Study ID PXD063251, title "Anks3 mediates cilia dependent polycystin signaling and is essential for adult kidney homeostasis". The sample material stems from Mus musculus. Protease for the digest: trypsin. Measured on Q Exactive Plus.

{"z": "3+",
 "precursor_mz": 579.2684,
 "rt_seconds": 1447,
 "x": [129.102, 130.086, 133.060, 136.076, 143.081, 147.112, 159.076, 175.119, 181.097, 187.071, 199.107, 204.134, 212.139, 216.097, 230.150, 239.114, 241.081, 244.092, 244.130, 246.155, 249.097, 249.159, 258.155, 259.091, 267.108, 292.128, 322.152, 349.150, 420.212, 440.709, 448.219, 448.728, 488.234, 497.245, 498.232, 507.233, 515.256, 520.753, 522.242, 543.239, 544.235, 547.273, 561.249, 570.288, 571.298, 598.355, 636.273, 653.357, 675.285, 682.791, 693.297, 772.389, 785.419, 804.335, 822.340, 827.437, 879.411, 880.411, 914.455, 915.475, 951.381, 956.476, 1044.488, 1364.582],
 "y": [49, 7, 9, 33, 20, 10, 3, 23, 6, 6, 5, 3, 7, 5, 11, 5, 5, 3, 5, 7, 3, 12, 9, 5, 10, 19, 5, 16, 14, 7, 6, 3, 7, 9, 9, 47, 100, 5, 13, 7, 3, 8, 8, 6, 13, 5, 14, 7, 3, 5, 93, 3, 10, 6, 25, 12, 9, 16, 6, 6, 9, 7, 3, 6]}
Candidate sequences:
1. AATKPTTNEEGESC[Propionamide]AR (more likely than not, 75%)
Measured neutral mass: 1734.783 Da
Fragment matches:
143.081: b2
175.119: y1
244.130: b3
246.155: y2
448.728: b9-18^2+
507.233: y4
543.239: internal-PTTNE
636.273: y5
653.357: b7-18
675.285: y6-18
682.791: y12^2+
693.297: y6
785.419: b8
804.335: y7-18
822.340: y7
914.455: b9
951.381: y8
1364.582: y12